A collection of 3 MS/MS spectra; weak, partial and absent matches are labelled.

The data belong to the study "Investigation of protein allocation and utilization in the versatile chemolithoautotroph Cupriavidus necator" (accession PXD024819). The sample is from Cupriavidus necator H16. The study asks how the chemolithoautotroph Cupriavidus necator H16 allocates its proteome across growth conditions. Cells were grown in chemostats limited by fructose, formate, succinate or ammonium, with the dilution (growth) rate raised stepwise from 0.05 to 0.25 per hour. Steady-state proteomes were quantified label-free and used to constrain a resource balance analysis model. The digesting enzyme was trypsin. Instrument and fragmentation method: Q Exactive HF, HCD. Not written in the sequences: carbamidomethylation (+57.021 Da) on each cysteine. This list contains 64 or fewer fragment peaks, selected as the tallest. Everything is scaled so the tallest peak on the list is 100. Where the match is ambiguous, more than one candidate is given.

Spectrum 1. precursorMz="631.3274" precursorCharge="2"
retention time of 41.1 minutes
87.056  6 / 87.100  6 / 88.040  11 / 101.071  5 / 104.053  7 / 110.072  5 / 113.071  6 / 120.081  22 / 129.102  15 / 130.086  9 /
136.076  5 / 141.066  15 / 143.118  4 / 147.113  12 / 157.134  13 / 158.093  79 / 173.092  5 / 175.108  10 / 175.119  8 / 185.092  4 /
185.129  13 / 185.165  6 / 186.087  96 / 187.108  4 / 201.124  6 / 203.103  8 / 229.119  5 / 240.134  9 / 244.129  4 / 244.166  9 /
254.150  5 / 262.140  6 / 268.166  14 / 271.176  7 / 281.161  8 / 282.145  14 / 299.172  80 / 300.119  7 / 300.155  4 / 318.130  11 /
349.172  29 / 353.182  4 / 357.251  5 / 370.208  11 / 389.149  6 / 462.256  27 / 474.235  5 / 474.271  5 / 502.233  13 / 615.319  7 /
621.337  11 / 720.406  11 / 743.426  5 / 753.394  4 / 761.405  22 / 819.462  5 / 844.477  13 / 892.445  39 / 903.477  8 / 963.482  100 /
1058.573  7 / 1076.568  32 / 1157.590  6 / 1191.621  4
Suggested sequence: NAIAMEGIISDK
ID confidence: very strong, 99%
Mass error: +1.5 ppm; Bond coverage: 8 of 11; Precursor neutral mass: 1260.640 Da; Residues whose order the peaks leave open: N1-A2, E6-I8
Interpreted peaks: 147.113 is y1, 262.140 is y2, 349.172 is y3, 462.256 is y4, 761.405 is y7, 892.445 is y8, 963.482 is y9, 1076.568 is y10, 186.087 is b2, 299.172 is b3, 370.208 is b4, 129.102 is y1-H2O, 130.086 is y1-NH3, 244.129 is y2-H2O, 281.161 is b3-H2O, 282.145 is b3-NH3, 353.182 is b4-NH3, 87.056 is a1, 158.093 is a2, 271.176 is a3, 157.134 is int AI-CO, 185.129 is int AI, 201.124 is int IS, 300.155 is int EGI, 389.149 is int AMEG, 88.040 is immonium D, 104.053 is immonium M

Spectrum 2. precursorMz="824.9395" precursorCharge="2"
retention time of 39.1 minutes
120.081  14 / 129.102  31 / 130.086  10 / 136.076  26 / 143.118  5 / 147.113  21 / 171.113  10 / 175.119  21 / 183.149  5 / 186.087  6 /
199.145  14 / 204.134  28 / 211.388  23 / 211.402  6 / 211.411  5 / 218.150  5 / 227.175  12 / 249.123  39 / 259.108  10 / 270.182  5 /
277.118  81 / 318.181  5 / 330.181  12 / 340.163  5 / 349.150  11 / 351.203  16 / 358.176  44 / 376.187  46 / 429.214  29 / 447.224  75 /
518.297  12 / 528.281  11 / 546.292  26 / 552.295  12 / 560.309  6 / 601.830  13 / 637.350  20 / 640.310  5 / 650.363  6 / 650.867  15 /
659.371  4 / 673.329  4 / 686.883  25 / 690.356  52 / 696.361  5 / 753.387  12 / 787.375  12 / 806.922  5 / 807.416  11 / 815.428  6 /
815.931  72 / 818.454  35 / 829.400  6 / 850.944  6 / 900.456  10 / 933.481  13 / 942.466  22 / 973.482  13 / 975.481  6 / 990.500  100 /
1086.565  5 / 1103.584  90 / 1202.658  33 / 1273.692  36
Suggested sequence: EFVAVLGDKPNQFGK
ID confidence: very strong, 99%
Mass error: +1.4 ppm; Bond coverage: 11 of 14; Precursor neutral mass: 1647.864 Da; Residues whose order the peaks leave open: E1-F2, P10-Q12
Interpreted peaks: 147.113 is y1, 204.134 is y2, 351.203 is y3, 690.356 is y6, 818.454 is y7, 933.481 is y8, 990.500 is y9, 1103.584 is y10, 552.295 is y10^2, 1202.658 is y11, 601.830 is y11^2, 1273.692 is y12, 637.350 is y12^2, 686.883 is y13^2, 277.118 is b2, 376.187 is b3, 447.224 is b4, 546.292 is b5, 659.371 is b6, 129.102 is y1-H2O, 130.086 is y1-NH3, 673.329 is y6-NH3, 973.482 is y9-NH3, 1086.565 is y10-NH3, 259.108 is b2-H2O, 358.176 is b3-H2O, 429.214 is b4-H2O, 528.281 is b5-H2O, 249.123 is a2, 518.297 is a5, 815.931 is precursor-H2O^2, 143.118 is int VA-CO, 171.113 is int VA, 270.182 is int VAV, 318.181 is int FVA, 340.163 is int PNQ, 120.081 is immonium F

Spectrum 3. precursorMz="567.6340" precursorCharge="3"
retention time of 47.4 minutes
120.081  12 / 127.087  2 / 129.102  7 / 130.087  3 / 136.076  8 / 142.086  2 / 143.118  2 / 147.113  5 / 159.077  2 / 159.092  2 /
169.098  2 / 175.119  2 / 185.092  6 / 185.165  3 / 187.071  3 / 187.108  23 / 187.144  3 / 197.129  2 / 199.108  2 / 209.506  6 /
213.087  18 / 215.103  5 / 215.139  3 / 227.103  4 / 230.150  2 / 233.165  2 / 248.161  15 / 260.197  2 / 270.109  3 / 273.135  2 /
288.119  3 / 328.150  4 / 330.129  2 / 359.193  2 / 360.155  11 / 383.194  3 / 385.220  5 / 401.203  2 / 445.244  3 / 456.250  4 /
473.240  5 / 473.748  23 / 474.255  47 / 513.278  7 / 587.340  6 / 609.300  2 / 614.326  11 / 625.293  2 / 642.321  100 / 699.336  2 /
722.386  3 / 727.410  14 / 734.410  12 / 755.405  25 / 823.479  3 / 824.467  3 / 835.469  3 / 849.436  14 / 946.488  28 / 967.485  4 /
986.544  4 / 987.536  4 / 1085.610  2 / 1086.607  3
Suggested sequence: RLDAGEIPDFLPETK
ID confidence: weak, 50%
Runners-up: RLDAGELPDFLPETK [weak, 50%]
The sequence fits with Ile and with Leu.
Precursor neutral mass: 1699.880 Da
Interpreted peaks, assuming the first: 147.113 is y1, 248.161 is y2, 474.255 is y4, 587.340 is y5, 734.410 is y6, 849.436 is y7, 946.488 is y8, 473.748 is y8^2, 385.220 is b3, 513.278 is b5, 642.321 is b6, 755.405 is b7, 967.485 is b9, 614.326 is b11^2, 129.102 is y1-H2O, 130.087 is y1-NH3, 230.150 is y2-H2O, 359.193 is y3-H2O, 127.087 is b2-NH3^2, 625.293 is b6-NH3, 727.410 is a7, 159.077 is int DA-CO, 185.092 is int PD-CO, 187.071 is int DA, 199.108 is int PE-CO, 213.087 is int PD, 227.103 is int PE, 328.150 is int PET, 360.155 is int PDF, 473.240 is int IPDF, 699.336 is int PDFLPE, 120.081 is immonium F